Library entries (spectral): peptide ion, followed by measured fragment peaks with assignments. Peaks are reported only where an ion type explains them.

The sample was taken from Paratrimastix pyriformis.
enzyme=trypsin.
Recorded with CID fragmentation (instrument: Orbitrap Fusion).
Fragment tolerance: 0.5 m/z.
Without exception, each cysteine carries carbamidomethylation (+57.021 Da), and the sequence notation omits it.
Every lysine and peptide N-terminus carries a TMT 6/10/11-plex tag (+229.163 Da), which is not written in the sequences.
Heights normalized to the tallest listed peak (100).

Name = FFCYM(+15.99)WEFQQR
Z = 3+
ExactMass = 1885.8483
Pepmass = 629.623
mass | int [%] | annotation
994.6 | 70 | b5
894.5 | 7 | y6 isotope
893.4 | 67 | y6
876.4 | 9 | y6-NH3
847.4 | 35 | b4
755.9 | 7 | y10 2+
728.9 | 19 | b8 2+
708.3 | 7 | y5 isotope
707.3 | 44 | y5
655.3 | 32 | b7 2+
602.2 | 17 | y8 2+
593.5 | 25 | y8-H2O 2+
590.7 | 41 | b6 2+
578.3 | 68 | y4
520.7 | 15 | y7 2+
497.7 | 100 | b5 2+
447.2 | 23 | y6 2+
431.3 | 19 | y3
303.2 | 11 | y2
$$$$
ID confidence: secure

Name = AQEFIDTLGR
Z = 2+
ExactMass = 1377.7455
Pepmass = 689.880
mass | int [%] | annotation
1204.7 | 7 | b9
1147.7 | 5 | b8
1129.8 | 4 | b8-H2O
1078.7 | 8 | y9
1061.5 | 3 | y9-NH3
1060.6 | 1 | y9-H2O
1034.6 | 8 | b7
951.8 | 1 | y8 isotope
950.6 | 6 | y8
933.5 | 100 | b6
932.5 | 2 | y8-H2O
821.5 | 15 | y7
818.5 | 12 | b5
705.4 | 15 | b4
681.0 | 22 | p-H2O 2+
677.4 | 2 | a4
674.4 | 4 | y6
561.3 | 5 | y5
558.3 | 18 | b3
530.4 | 5 | a3
447.3 | 2 | y4 isotope
446.3 | 83 | y4
429.3 | 9 | b2
428.2 | 3 | y4-H2O
345.4 | 2 | y3
301.2 | 7 | b1
273.3 | 2 | a1
215.2 | 2 | y2-NH3
$$$$
ID confidence: secure

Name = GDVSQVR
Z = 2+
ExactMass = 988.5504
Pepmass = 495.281
mass | int [%] | annotation
815.5 | 38 | b6
798.4 | 7 | b6-NH3
787.5 | 9 | a6
716.4 | 53 | b5
703.4 | 9 | y6
698.3 | 7 | b5-H2O
589.4 | 12 | y5 isotope
588.3 | 100 | y5
570.3 | 10 | b4-H2O or y5-H2O
501.4 | 12 | b3
489.2 | 84 | y4
486.4 | 72 | p-H2O 2+
473.2 | 7 | a3
402.2 | 100 | y3 or b2
175.2 | 24 | y1
$$$$
ID confidence: secure

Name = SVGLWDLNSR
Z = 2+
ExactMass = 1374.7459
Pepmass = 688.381
mass | int [%] | annotation
1202.6 | 2 | b9 isotope
1201.7 | 6 | b9
1114.7 | 6 | b8
1059.7 | 14 | y9
1000.6 | 11 | b7
961.7 | 2 | y8 isotope
960.6 | 22 | y8
903.5 | 3 | y7
887.6 | 100 | b6
791.1 | 2 | y6 isotope
790.3 | 10 | y6
772.4 | 12 | b5 or y6-H2O
679.4 | 31 | p-H2O 2+
604.2 | 5 | y5
586.4 | 21 | b4
558.4 | 5 | a4
490.3 | 7 | y4 isotope
489.3 | 89 | y4
473.3 | 10 | b3
416.3 | 9 | b2
388.3 | 4 | a2
376.3 | 7 | y3
359.2 | 4 | y3-NH3
317.2 | 9 | b1
289.3 | 4 | a1
$$$$
ID confidence: secure